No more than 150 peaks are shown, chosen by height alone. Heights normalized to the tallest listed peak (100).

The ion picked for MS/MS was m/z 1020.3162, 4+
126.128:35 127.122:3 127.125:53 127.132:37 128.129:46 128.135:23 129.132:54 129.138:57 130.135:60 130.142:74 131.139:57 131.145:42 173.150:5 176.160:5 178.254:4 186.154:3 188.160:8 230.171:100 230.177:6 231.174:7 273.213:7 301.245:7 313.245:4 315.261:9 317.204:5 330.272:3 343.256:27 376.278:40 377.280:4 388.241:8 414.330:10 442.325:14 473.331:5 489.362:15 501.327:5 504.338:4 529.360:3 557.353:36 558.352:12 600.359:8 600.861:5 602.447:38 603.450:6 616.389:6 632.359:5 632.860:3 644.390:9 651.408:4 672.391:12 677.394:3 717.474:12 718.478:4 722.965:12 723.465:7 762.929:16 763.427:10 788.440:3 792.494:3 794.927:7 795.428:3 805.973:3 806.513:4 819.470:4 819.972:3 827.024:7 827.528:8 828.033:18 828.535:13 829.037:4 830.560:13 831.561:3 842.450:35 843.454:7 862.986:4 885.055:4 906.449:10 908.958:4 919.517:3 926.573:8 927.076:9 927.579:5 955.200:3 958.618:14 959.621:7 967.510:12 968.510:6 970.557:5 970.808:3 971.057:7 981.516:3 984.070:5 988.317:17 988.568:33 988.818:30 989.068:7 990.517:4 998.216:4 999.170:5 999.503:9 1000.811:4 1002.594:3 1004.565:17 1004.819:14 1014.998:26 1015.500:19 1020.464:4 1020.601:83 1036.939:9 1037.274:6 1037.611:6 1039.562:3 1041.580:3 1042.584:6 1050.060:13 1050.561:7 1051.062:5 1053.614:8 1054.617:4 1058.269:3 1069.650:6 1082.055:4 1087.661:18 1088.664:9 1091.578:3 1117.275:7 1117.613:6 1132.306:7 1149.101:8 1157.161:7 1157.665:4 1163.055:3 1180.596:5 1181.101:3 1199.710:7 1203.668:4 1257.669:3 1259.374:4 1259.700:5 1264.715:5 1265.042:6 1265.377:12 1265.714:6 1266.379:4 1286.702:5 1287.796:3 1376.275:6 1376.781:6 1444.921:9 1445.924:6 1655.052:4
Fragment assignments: [(376.278, "y1"), (489.362, "y2"), (602.447, "y3"), (717.474, "y4"), (830.560, "y5"), (958.618, "y6"), (1087.661, "y7"), (1444.921, "y8"), (722.965, "y8++"), (1655.052, "y10"), (828.033, "y10++"), (885.055, "y11++"), (1058.269, "y23+++"), (343.256, "b1"), (442.325, "b2"), (557.353, "b3"), (644.390, "b4"), (906.449, "b6"), (632.359, "b7++"), (794.927, "b11++"), (1082.055, "b17++"), (1069.650, "y7-H2O"), (842.450, "b6-CH4SO"), (1199.710, "b7-CH4SO"), (315.261, "a1"), (414.330, "a2"), (529.360, "a3"), (616.389, "a4"), (230.171, "tag ion"), (126.128, "tag reporter"), (127.122, "tag reporter"), (127.125, "tag reporter"), (127.132, "tag reporter"), (128.129, "tag reporter"), (128.135, "tag reporter"), (129.132, "tag reporter"), (129.138, "tag reporter"), (130.135, "tag reporter"), (130.142, "tag reporter"), (131.139, "tag reporter"), (131.145, "tag reporter"), (231.174, "tag ion iso1"), (377.280, "y1 iso1"), (558.352, "b3 iso1"), (603.450, "y3 iso1"), (632.860, "b7++ iso1"), (718.478, "y4 iso1"), (723.465, "y8++ iso1"), (795.428, "b11++ iso1"), (828.535, "y10++ iso1"), (829.037, "y10++ iso2"), (831.561, "y5 iso1"), (843.454, "b6-CH4SO iso1"), (959.621, "y6 iso1"), (1088.664, "y7 iso1"), (1445.924, "y8 iso1")]
Top hit: (+229.16)-LVDSM(+15.99)DK(+229.16)PGGNISGTTDM(+15.99)NPIK(+229.16)EQLDLLK(+229.16)
Confidence: 99%
Modified residues: a TMT 6/10/11-plex tag on the N-terminus, oxidation on M5, a TMT 6/10/11-plex tag on K7, oxidation on M18, a TMT 6/10/11-plex tag on K22 and a TMT 6/10/11-plex tag on K29
Formula: C165[13C]16H305N39[15N]4O57S2
Calculated monoisotopic mass: 4077.2149 Da
Mass error: +5.1 ppm
Bond coverage: 18 of 28
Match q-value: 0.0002
Order not shown by the fragments: M5-D6, P8-N11, I12-D17, P20-I21

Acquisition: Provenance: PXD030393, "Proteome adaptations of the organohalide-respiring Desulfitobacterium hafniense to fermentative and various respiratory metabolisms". Species sampled: Desulfitobacterium hafniense DCB-2. Conditions of this sample: strain: DCB-2; material: cells; extract: OFF-Gel peptide fraction; fraction: 02. Digest: trypsin. Fragmentation by HCD; spectra measured on Orbitrap Fusion Lumos.